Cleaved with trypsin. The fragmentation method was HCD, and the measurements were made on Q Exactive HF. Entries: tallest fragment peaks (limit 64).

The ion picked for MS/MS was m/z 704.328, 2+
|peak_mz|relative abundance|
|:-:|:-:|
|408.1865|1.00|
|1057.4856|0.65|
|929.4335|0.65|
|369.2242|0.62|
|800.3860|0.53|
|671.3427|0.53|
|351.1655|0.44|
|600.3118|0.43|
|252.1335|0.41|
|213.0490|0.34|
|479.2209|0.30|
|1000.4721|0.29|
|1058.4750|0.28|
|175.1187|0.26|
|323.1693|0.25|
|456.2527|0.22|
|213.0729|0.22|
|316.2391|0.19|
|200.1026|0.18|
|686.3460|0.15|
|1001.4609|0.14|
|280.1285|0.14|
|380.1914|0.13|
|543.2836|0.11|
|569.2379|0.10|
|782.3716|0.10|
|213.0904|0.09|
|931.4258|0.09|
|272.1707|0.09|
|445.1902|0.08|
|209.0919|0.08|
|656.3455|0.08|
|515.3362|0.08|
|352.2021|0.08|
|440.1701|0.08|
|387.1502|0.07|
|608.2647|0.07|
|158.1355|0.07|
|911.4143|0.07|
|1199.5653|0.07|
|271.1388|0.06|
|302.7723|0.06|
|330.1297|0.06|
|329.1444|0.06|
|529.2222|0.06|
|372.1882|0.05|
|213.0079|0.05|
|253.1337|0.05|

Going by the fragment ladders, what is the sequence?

Precursor m/z 704.328 at 2+ works out to 1406.641 Da neutral mass.

y series from the C-terminal end, starting value H2O + H+ (19.018):
y1 175.1187: +156.1009 = R
y2 272.1707: +97.0520 = P
y3 369.2242: +97.0535 = P
y4 456.2527: +87.0285 = S
y5 543.2836: +87.0309 = S
y6 600.3118: +57.0282 = G
y7 671.3427: +71.0309 = A
y8 800.3860: +129.0433 = E
y9 929.4335: +129.0475 = E
y10 1000.4721: +71.0386 = A
y11 1057.4856: +57.0135 = G
y13 1199.5653: +142.0797 = perhaps A + A
From the last y ion to the whole peptide (MH+): 208.08 = a gap consistent with A + H

b ions read from the N-terminal end; the starting point is a proton (1.007):
b2 209.0919: +208.0846 = a gap consistent with A + H
b3 280.1285: +71.0366 = A
b4 351.1655: +71.0370 = A
b5 408.1865: +57.0210 = G
b6 479.2209: +71.0344 = A
b7 608.2647: +129.0438 = E

Putting the steps together: <gap 208.0846>AAGAEEAGSSPPR. This is not a full sequence.

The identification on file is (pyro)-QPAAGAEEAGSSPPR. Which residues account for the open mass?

(pyro)-QP accounts for the 208.0846 gap (calc. 208.085).
Its calculated mass is 1406.643 Da, and the precursor gives 1406.641.

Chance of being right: 99%
Peak annotations: 408.1865 = b5, 1057.4856 = y11, 929.4335 = y9, 369.2242 = y3, 800.3860 = y8, 671.3427 = y7, 351.1655 = b4, 600.3118 = y6, 252.1335 = a3, 479.2209 = b6, 1000.4721 = y10, 175.1187 = y1, 323.1693 = a4, 456.2527 = y4, 200.1026 = int(AAG), 280.1285 = b3, 380.1914 = a5, 543.2836 = y5, 782.3716 = y8-H2O, 272.1707 = y2, 209.0919 = b2, 352.2021 = y3-NH3, 387.1502 = int(GAEE), 608.2647 = b7, 911.4143 = y9-H2O, 1199.5653 = y13, 271.1388 = int(AAGA), 330.1297 = int(AEE), 329.1444 = int(AGAE)